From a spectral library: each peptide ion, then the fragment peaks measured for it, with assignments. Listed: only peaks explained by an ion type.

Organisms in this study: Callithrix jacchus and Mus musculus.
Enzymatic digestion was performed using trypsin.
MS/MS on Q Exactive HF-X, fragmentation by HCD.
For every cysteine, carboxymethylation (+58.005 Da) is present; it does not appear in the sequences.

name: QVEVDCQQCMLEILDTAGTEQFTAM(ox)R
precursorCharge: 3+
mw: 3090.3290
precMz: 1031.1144
productMz: [215.139, 227.175, 228.134, 229.118, 243.134, 312.155, 322.154, 329.192, 340.150, 357.177, 374.173, 393.191, 430.241, 439.219, 494.239, 577.310, 705.370, 769.367, 834.411, 860.339, 898.408, 971.373, 988.403, 992.480, 999.456, 1038.467, 1056.478, 1063.516, 1127.517, 1132.387, 1149.414, 1164.569, 1228.559, 1279.592, 1280.448, 1325.579, 1343.593, 1392.680, 1438.661, 1456.679, 1504.581, 1505.547, 1522.585]
RelativeIntensity: [9, 9, 14, 12, 30, 16, 9, 10, 16, 15, 11, 18, 13, 10, 27, 11, 17, 27, 17, 12, 23, 12, 19, 83, 23, 11, 100, 29, 36, 18, 31, 22, 23, 34, 37, 15, 40, 18, 11, 24, 12, 10, 27]
label: ["int. LE-CO", "int. IL", "b2", "int. VE", "int. LE", "y5-H2O++", "y2", "y3-CH4SO", "b3-NH3", "b3", "int. MLE", "y3", "y4-CH4SO", "b4-NH3", "y4", "y5-CH4SO", "y6-CH4SO", "y6", "y7-CH4SO", "b7", "y7", "b8-NH3", "b8", "y9-CH4SO", "y8", "y9-H2O", "y9", "y10-CH4SO", "y10", "b9-NH3", "b9", "y11-CH4SO", "y11", "y12-CH4SO", "b10", "y12-H2O", "y12", "y13-CH4SO", "y13-H2O", "y13", "b12-H2O", "b12-NH3", "b12"]
Confidence: 99%

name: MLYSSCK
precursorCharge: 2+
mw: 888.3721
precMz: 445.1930
productMz: [84.081, 86.097, 104.053, 129.102, 130.086, 136.075, 147.113, 217.137, 245.132, 308.128, 395.159, 482.192, 645.251]
RelativeIntensity: [39, 100, 39, 36, 13, 17, 23, 55, 6, 5, 8, 9, 12]
label: ["immonium K-NH3", "immonium L/I", "immonium M", "y1-H2O", "y1-NH3", "immonium Y", "y1", "a2", "b2", "y2", "y3", "y4", "y5"]
Confidence: 98%